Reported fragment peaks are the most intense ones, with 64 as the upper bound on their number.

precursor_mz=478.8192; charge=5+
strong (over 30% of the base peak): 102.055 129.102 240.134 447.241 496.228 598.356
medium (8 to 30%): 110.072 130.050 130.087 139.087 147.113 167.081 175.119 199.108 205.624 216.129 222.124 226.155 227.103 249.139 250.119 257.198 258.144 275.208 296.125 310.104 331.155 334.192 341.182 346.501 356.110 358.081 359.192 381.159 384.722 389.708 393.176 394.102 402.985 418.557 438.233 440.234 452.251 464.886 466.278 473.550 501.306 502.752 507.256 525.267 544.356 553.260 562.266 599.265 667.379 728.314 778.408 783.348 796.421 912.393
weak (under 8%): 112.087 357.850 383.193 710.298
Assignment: EKTPSPKEEDEEPES[Phospho]PPEKK
Conf.: 99%
Elemental formula: C98H157N24O43P
Precursor mass error: +0.9 ppm
Intensity explained: 68%
Cleavages seen: 7 of 19
Peak assignments: {"147.113": "y1", "275.208": "y2", "501.306": "y4", "598.356": "y5", "496.228": "y8++", "331.155": "y8+++", "258.144": "b2", "359.192": "b3", "129.102": "y1-H2O", "130.087": "y1-NH3", "257.198": "y2-H2O", "667.379": "y6-H3PO4", "334.192": "y6-H3PO4++", "796.421": "y7-H3PO4", "447.241": "y8-H3PO4++", "240.134": "b2-H2O", "341.182": "b3-H2O", "438.233": "b4-H2O", "525.267": "b5-H2O", "440.234": "b8-H2O++", "562.266": "b10-H2O++", "102.055": "a1", "199.108": "int(TP)", "226.155": "int(PK)", "227.103": "int(EP)", "383.193": "int(TPSP)", "394.102": "int(PES[Phospho])", "452.251": "int(PPEK)", "599.265": "int(PKEED)", "728.314": "int(PKEEDE)"}

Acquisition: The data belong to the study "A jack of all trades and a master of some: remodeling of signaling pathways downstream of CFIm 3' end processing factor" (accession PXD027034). The analysed material came from Homo sapiens. The sample: material: cultured cells (cell line). The peptides were measured on Q Exactive HF.